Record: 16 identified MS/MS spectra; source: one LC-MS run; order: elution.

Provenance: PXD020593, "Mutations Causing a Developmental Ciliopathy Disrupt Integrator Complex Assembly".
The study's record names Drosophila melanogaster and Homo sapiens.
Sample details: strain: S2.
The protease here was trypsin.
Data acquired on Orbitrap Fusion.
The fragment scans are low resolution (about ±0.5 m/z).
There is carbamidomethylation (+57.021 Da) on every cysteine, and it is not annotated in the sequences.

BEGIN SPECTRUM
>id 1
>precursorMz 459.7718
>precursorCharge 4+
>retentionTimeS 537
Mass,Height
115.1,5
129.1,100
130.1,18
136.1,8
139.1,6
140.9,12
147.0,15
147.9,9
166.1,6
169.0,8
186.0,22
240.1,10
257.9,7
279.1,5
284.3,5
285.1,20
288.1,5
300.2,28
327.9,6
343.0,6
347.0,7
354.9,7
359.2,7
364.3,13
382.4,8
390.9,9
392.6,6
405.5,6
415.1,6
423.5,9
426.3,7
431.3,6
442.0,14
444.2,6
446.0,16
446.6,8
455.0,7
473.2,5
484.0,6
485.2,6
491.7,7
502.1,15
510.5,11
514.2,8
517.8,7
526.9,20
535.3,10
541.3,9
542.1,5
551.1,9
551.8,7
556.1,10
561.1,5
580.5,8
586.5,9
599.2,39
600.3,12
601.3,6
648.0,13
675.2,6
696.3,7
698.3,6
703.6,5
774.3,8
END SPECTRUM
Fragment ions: y1 at 147.0 | y5 at 431.3 | y6 at 502.1 | y7 at 599.2 | y7++ at 300.2 | y8++ at 364.3 | y12++ at 535.3 | y14++ at 648.0 | y17+++ at 551.1 | b2 at 186.0 | b3 at 285.1 | b16++ at 774.3 | y1-H2O at 129.1 | b2-NH3 at 169.0 | a5 at 514.2 | y7 13C at 600.3
Suggested sequence: GKVEKPKAEAAKPAAAAAK (99%)
PTMs: none | Matched intensity: 47% | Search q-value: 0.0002

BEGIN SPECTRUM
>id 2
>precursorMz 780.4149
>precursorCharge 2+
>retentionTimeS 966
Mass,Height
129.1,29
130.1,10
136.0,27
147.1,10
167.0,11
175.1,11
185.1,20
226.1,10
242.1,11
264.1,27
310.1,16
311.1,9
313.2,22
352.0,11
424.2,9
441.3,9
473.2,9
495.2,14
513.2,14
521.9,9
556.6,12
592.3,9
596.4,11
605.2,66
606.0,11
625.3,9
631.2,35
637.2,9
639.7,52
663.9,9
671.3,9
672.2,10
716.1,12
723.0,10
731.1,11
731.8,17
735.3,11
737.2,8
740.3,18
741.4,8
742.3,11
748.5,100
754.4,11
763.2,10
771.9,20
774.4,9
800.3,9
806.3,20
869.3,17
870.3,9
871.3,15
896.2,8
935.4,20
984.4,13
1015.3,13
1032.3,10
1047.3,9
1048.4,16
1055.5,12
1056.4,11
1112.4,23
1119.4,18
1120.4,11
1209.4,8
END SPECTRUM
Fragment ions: y1 at 175.1 | y6 at 735.3 | y7 at 806.3 | y8 at 935.4 | y9 at 1048.4 | y10 at 1119.4 | b3 at 313.2 | b4 at 441.3 | b6 at 625.3 | b7 at 754.4 | b4-NH3 at 424.2 | b5-NH3 at 495.2 | y10 13C at 1120.4
Suggested sequence: KALQALEAANM[Oxidation]VER (99%)
PTMs: oxidation on M11 | Matched intensity: 18% | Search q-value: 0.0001

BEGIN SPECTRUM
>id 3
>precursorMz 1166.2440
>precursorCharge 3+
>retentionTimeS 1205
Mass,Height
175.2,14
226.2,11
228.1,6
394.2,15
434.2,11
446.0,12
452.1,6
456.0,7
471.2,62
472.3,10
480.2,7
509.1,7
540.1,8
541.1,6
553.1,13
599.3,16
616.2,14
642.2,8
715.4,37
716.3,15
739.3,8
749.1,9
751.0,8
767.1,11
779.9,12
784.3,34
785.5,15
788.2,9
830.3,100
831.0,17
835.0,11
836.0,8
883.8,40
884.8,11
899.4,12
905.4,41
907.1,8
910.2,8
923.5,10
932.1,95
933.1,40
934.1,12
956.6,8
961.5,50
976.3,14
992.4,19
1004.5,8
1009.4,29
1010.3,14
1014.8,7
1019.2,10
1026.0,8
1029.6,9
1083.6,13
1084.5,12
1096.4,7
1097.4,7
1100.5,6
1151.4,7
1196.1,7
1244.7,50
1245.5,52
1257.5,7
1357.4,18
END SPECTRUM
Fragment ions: y1 at 175.2 | y4 at 471.2 | y12++ at 715.4 | y13++ at 751.0 | y15++ at 835.0 | y16++ at 883.8 | y17++ at 932.1 | y19++ at 1019.2 | y20++ at 1083.6 | y22++ at 1196.1 | y23++ at 1244.7 | y23+++ at 830.3 | y25++ at 1357.4 | y25+++ at 905.4 | y27+++ at 961.5 | b6 at 616.2 | b8 at 784.3 | b10 at 1009.4 | b23++ at 1151.4 | b6-NH3 at 599.3 | b10-NH3 at 992.4 | y4 13C at 472.3 | b8 13C at 785.5 | b10 13C at 1010.3
Suggested sequence: GLTDNDPAPQPPQESSPPPAAPHVQQQQIPAQR (90%)
PTMs: none | Matched intensity: 61% | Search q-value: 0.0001

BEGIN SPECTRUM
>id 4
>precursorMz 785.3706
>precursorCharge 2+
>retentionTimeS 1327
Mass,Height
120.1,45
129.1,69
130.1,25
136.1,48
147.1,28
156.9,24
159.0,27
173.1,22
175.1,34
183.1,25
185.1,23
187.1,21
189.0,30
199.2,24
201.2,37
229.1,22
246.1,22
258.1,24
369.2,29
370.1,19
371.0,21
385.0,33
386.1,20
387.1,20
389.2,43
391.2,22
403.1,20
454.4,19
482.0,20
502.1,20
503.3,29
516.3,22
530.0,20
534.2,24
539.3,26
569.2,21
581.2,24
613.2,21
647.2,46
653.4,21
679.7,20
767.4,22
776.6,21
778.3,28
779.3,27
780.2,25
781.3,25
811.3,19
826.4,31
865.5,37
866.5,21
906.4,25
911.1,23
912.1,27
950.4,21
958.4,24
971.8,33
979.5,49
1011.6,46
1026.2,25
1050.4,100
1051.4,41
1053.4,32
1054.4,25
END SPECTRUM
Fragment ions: y1 at 175.1 | y5 at 534.2 | y6 at 647.2 | y7 at 778.3 | y8 at 865.5 | y9 at 979.5 | y10 at 1050.4 | b2 at 189.0 | y4-NH3 at 403.1 | b9-NH3 at 906.4 | precursor-H2O++ at 776.6 | y8 13C at 866.5 | y10 13C at 1051.4
Suggested sequence: TSMSIANSMLNASSR (99%)
PTMs: none | Matched intensity: 26% | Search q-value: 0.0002

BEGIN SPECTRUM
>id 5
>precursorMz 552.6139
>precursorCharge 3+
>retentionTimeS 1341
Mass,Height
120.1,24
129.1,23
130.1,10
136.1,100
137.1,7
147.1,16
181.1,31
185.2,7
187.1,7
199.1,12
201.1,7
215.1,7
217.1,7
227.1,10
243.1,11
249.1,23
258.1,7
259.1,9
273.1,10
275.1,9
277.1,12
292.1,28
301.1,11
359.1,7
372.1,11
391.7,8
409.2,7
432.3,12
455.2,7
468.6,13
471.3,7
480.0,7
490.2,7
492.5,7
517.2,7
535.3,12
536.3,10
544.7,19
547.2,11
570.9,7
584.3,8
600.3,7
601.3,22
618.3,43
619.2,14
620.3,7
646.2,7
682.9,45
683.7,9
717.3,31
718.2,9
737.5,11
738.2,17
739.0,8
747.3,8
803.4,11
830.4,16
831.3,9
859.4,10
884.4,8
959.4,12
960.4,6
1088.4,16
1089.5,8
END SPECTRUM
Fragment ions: y1 at 147.1 | y3 at 432.3 | y4 at 547.2 | y5 at 618.3 | y6 at 717.3 | y6++ at 359.1 | y7 at 830.4 | y8 at 959.4 | y9 at 1088.4 | y9++ at 544.7 | y10++ at 601.3 | y11++ at 682.9 | b2 at 292.1 | b3 at 455.2 | y1-H2O at 129.1 | y2-H2O at 258.1 | y2-NH3 at 259.1 | y5-H2O at 600.3 | y8-H2O++ at 471.3 | b2-NH3 at 275.1 | Imm-Y at 136.1 | y5 13C at 619.2 | y6 13C at 718.2 | y7 13C at 831.3 | y8 13C at 960.4 | y9 13C at 1089.5
Suggested sequence: YQYLEELVADREK (99%)
PTMs: none | Matched intensity: 55% | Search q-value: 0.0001

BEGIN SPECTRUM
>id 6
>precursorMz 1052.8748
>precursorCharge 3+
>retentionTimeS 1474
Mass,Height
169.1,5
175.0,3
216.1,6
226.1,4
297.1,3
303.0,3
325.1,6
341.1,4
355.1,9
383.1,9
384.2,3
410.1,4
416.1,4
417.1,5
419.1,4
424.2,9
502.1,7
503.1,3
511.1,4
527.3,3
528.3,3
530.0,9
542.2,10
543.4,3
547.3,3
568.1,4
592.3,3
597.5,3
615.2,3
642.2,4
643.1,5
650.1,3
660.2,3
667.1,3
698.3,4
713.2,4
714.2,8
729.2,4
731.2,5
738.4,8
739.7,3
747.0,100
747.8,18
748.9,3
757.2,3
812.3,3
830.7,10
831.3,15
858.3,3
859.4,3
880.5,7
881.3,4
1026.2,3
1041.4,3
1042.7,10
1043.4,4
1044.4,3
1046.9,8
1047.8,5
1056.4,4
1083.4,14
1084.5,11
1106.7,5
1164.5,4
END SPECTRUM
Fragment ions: y1 at 175.0 | y3 at 383.1 | y7 at 757.2 | y8 at 858.3 | y10 at 1083.4 | y10++ at 542.2 | y14++ at 747.0 | y16++ at 831.3 | y17++ at 880.5 | y21++ at 1042.7 | y22+++ at 738.4 | b2 at 216.1 | b3 at 303.0 | b5 at 547.3 | b6 at 660.2 | b7 at 731.2 | b4-NH3 at 417.1 | b5-NH3 at 530.0 | b8-H2O at 812.3 | precursor-H2O+++ at 1046.9 | y3 13C at 384.2 | y10 13C at 1084.5
Suggested sequence: QSSMILAVNEPAGVVPAPPSQPQTSSTVHAR (99%)
PTMs: none | Matched intensity: 55% | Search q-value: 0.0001

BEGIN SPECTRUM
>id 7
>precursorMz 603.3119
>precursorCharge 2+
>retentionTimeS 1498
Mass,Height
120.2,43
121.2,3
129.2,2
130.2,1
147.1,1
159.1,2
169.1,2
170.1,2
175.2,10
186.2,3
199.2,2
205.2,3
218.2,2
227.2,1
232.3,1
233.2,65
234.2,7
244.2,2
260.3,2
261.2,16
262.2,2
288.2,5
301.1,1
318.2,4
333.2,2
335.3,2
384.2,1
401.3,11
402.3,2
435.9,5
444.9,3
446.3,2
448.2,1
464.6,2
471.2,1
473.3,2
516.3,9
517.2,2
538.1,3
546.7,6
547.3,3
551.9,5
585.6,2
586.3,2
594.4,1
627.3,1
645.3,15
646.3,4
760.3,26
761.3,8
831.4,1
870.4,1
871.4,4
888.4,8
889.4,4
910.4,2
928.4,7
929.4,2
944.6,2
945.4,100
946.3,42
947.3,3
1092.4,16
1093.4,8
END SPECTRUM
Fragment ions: y1 at 175.2 | y2 at 288.2 | y3 at 401.3 | y4 at 516.3 | y5 at 645.3 | y6 at 760.3 | y7 at 888.4 | y7++ at 444.9 | y8 at 945.4 | y9 at 1092.4 | y9++ at 546.7 | b2 at 261.2 | b3 at 318.2 | y7-NH3 at 871.4 | y8-NH3 at 928.4 | a2 at 233.2 | Imm-F at 120.2 | y3 13C at 402.3 | y4 13C at 517.2 | y5 13C at 646.3 | y6 13C at 761.3 | y7 13C at 889.4 | y8-NH3 13C at 929.4 | y8 13C at 946.3 | y9 13C at 1093.4
Suggested sequence: LFGQDEDLLR (99%)
PTMs: none | Matched intensity: 83% | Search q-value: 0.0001

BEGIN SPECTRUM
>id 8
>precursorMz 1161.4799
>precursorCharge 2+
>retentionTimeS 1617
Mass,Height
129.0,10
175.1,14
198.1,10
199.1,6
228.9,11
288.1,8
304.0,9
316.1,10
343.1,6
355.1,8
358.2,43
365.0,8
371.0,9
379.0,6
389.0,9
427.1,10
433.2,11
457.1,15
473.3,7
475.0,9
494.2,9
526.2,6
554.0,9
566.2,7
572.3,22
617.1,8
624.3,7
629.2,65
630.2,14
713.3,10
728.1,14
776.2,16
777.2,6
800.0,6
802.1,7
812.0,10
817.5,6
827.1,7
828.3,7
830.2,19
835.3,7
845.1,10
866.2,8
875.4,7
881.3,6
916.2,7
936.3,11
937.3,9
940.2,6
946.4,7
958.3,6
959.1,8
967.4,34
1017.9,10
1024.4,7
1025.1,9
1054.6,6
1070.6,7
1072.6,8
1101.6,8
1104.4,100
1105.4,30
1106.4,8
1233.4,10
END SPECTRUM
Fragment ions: y1 at 175.1 | y2 at 304.0 | y3 at 433.2 | y5 at 629.2 | y6 at 776.2 | y7 at 936.3 | y9 at 1104.4 | y10 at 1233.4 | y16++ at 967.4 | y17++ at 1017.9 | b3 at 288.1 | b4 at 389.0 | b6 at 617.1 | b8 at 845.1 | b4-H2O at 371.0 | b7-H2O at 728.1 | b8-H2O at 827.1 | y5 13C at 630.2 | y6 13C at 777.2 | y9 13C at 1105.4
Suggested sequence: DGDTPMEVDEEPACFPVEER (99%)
PTMs: only the fixed ones | Matched intensity: 49% | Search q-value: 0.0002

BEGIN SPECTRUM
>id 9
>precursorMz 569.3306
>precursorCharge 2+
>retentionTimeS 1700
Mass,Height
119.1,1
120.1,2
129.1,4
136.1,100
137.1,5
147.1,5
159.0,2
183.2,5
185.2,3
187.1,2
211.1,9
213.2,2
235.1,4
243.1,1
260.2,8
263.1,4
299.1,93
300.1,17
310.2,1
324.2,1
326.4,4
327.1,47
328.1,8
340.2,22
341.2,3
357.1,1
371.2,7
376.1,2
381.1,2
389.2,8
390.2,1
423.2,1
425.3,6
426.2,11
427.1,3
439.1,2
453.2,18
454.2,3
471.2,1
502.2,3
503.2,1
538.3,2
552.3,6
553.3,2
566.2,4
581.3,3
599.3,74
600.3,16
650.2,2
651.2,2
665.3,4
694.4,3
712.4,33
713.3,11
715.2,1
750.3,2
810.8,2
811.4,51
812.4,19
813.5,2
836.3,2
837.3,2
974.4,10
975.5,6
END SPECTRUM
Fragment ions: y1 at 147.1 | y2 at 260.2 | y3 at 389.2 | y4 at 502.2 | y5 at 599.3 | y6 at 712.4 | y7 at 811.4 | y8 at 974.4 | b2 at 327.1 | b3 at 426.2 | y1-H2O at 129.1 | y3-H2O at 371.2 | y5-H2O at 581.3 | y6-H2O at 694.4 | a2 at 299.1 | y3 13C at 390.2 | b3 13C at 427.1 | y4 13C at 503.2 | y5 13C at 600.3 | y6 13C at 713.3 | y7 13C at 812.4 | y8 13C at 975.5
Suggested sequence: YYVLPLELK (99%)
PTMs: none | Matched intensity: 61% | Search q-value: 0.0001

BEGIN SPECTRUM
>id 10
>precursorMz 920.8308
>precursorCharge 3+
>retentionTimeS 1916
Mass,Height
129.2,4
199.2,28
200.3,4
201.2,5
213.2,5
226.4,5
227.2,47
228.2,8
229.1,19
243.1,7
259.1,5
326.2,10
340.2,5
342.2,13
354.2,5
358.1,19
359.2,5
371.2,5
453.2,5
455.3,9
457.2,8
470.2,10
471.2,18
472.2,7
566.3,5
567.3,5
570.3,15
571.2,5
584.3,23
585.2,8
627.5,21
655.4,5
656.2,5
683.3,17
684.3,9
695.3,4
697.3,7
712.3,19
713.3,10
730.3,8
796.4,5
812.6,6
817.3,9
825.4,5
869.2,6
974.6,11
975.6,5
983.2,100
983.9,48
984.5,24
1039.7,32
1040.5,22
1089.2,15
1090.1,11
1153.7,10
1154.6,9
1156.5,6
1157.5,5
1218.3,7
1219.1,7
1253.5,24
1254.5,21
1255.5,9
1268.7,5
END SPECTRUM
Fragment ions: y6 at 730.3 | y7 at 817.3 | y10 at 1156.5 | y11 at 1253.5 | y11++ at 627.5 | y15++ at 869.2 | y17++ at 983.2 | y18++ at 1039.7 | y19++ at 1089.2 | y20++ at 1153.7 | y21++ at 1218.3 | b2 at 227.2 | b3 at 326.2 | b4 at 455.3 | b5 at 584.3 | b6 at 683.3 | b6++ at 342.2 | b7 at 796.4 | y6-H2O at 712.3 | b5-H2O at 566.3 | a6 at 655.4 | b5 13C at 585.2 | b6 13C at 684.3 | y10 13C at 1157.5 | y11 13C at 1254.5
Suggested sequence: ILVEEVLPMIQNKPPELSPNLACR (99%)
PTMs: only the fixed ones | Matched intensity: 53% | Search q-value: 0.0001

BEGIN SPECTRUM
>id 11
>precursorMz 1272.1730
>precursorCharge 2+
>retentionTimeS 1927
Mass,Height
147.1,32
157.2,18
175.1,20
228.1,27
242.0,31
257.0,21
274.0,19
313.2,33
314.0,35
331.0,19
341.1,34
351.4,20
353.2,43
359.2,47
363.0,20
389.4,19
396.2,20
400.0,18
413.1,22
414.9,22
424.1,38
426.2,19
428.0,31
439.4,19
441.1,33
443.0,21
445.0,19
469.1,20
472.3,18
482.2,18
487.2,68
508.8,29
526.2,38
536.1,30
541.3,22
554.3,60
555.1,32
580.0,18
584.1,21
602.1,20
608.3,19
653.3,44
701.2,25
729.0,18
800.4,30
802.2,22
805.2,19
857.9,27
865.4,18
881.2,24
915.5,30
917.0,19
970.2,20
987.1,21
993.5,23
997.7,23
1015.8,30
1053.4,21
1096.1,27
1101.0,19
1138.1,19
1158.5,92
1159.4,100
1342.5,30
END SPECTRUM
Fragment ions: y1 at 147.1 | y3 at 359.2 | y4 at 487.2 | y10 at 1158.5 | y12 at 1342.5 | b3 at 313.2 | b4 at 441.1 | b5 at 554.3 | b6 at 653.3 | y2-H2O at 228.1 | y3-H2O at 341.1 | b4-NH3 at 424.1 | a4 at 413.1
Suggested sequence: ALQQLVSSGESTALPSQDLMQIVK (90%)
PTMs: none | Matched intensity: 31% | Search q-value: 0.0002

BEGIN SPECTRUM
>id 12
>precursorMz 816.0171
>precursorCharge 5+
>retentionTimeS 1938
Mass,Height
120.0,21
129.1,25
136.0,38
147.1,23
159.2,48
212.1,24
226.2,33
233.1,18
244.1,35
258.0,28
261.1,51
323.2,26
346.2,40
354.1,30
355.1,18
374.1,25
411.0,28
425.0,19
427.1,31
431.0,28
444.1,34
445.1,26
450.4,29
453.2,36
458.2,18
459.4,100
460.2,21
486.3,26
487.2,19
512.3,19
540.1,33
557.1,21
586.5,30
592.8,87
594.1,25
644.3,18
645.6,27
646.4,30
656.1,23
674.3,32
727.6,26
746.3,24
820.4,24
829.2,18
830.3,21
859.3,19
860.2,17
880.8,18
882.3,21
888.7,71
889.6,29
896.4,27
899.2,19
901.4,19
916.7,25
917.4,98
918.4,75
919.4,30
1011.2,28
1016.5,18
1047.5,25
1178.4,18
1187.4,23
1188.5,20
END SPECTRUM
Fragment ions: y1 at 147.1 | y2 at 244.1 | y5 at 586.5 | y7 at 820.4 | y7++ at 411.0 | y8 at 917.4 | y8++ at 459.4 | y12++ at 727.6 | y15++ at 888.7 | b2 at 258.0 | b3 at 444.1 | b4 at 557.1 | b5 at 656.1 | y1-H2O at 129.1 | y2-H2O at 226.2 | b3-NH3 at 427.1 | b7-H2O at 882.3 | Imm-F at 120.0 | Imm-Y at 136.0 | Imm-W at 159.2
Suggested sequence: QEWIVEDTIGNWWRPNFEPPQYPYIPPHITKPK (90%)
PTMs: none | Matched intensity: 39% | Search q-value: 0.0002

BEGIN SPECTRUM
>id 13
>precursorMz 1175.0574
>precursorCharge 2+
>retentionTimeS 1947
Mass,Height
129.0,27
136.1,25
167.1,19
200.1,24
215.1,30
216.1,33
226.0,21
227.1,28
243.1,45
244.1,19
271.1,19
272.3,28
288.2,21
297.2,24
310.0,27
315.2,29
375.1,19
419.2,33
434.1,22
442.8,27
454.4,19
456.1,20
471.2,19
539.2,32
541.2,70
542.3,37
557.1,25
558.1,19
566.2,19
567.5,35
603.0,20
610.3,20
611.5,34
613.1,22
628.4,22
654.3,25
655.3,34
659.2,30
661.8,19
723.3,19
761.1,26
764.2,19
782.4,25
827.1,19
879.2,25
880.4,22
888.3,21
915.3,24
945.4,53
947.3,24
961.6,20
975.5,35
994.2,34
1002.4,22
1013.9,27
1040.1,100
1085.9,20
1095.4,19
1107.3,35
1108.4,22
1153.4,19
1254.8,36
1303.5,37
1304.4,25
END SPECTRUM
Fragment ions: y5 at 419.2 | y8 at 764.2 | y9 at 879.2 | y10 at 994.2 | y11 at 1107.3 | y13 at 1303.5 | y19++ at 947.3 | b2 at 243.1 | b4 at 456.1 | b5 at 557.1 | b6 at 628.4 | y1-H2O at 129.0 | y2-H2O at 200.1 | b5-H2O at 539.2 | b6-H2O at 610.3 | a2 at 215.1 | y11 13C at 1108.4 | y13 13C at 1304.4
Suggested sequence: EIVNTAFSALPVLDDDDDSGGAK (90%)
PTMs: none | Matched intensity: 28% | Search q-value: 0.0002

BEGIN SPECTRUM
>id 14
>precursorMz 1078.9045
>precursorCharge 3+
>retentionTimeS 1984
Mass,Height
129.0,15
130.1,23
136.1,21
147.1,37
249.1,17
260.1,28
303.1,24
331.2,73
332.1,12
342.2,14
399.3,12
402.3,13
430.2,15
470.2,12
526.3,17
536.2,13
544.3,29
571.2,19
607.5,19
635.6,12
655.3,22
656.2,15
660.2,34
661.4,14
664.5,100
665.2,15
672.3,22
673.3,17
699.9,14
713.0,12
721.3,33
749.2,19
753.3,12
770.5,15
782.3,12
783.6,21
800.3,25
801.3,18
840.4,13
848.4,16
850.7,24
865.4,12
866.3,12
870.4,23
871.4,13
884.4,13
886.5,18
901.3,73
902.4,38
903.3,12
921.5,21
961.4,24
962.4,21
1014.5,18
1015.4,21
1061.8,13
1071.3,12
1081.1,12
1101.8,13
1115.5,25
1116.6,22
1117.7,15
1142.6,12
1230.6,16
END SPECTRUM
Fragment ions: y1 at 147.1 | y2 at 260.1 | y3 at 331.2 | y4 at 430.2 | y5 at 544.3 | y6 at 672.3 | y7 at 800.3 | y8 at 901.3 | y9 at 1014.5 | y10 at 1115.5 | y11 at 1230.6 | y15++ at 848.4 | b5 at 660.2 | b7 at 870.4 | b10++ at 536.2 | b11 at 1142.6 | b13++ at 664.5 | b14++ at 721.3 | b15++ at 770.5 | b18++ at 921.5 | y1-H2O at 129.0 | y6-NH3 at 655.3 | y8-NH3 at 884.4 | a2 at 249.1 | Imm-Y at 136.1 | b5 13C at 661.4 | b7 13C at 871.4 | y8 13C at 902.4 | y10 13C at 1116.6
Suggested sequence: YINLRPIGSGAQGIVCAAYDTITQQNVAIK (99%)
PTMs: only the fixed ones | Matched intensity: 59% | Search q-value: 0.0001

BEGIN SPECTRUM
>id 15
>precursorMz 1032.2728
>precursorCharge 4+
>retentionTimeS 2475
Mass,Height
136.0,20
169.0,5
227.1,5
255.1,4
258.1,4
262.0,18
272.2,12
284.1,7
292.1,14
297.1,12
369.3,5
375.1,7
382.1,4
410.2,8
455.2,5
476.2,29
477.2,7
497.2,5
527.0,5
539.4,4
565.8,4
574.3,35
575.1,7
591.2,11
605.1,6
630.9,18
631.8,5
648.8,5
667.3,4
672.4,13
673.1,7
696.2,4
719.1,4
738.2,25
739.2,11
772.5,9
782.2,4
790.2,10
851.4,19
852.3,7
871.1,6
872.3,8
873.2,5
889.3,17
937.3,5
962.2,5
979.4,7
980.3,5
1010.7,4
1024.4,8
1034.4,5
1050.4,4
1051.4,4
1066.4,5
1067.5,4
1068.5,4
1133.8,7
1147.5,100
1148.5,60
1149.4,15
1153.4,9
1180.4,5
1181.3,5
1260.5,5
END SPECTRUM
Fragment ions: y2 at 272.2 | y5 at 591.2 | y6 at 738.2 | y7 at 851.4 | y8 at 979.4 | y9 at 1050.4 | y10 at 1147.5 | y10++ at 574.3 | y11 at 1260.5 | y11++ at 630.9 | b2 at 262.0 | b3 at 375.1 | b5 at 605.1 | b6 at 719.1 | b7 at 790.2 | b8 at 889.3 | b10 at 1180.4 | b11++ at 672.4 | b13++ at 772.5 | y2-NH3 at 255.1 | b8-NH3 at 872.3 | b9-H2O at 1034.4 | a9 at 1024.4 | y4 or b4 at 476.2 | Imm-Y at 136.0 | y6 13C at 739.2 | y7 13C at 852.3 | b8-NH3 13C at 873.2 | y8 13C at 980.3 | y10 13C at 1148.5
Suggested sequence: TCITENAVYQYLSPELDKLQLESGILPAQIFDGFPR (90%)
PTMs: only the fixed ones | Matched intensity: 70% | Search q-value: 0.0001

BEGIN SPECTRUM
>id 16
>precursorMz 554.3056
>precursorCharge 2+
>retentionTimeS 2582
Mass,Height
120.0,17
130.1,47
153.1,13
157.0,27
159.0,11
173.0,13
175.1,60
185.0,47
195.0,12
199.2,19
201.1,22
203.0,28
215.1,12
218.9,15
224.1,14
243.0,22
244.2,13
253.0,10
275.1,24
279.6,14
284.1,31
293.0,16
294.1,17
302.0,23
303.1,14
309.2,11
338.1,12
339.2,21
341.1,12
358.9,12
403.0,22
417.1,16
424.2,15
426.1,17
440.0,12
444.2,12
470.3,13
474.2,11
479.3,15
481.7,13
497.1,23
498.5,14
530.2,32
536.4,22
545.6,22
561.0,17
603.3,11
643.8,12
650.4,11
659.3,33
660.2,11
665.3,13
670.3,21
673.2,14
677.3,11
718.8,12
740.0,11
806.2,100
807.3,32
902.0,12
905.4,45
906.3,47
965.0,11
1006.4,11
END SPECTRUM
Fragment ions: y3 at 417.1 | y4 at 530.2 | y5 at 659.3 | y6 at 806.2 | y7 at 905.4 | y8 at 1006.4 | b2 at 203.0 | b3 at 302.0 | y1-H2O at 157.0 | b2-H2O at 185.0 | b3-H2O at 284.1 | b6-H2O at 673.2 | y1 or a2 at 175.1 | Imm-F at 120.0 | y5 13C at 660.2 | y6 13C at 807.3
Suggested sequence: TTVFELIER (99%)
PTMs: none | Matched intensity: 41% | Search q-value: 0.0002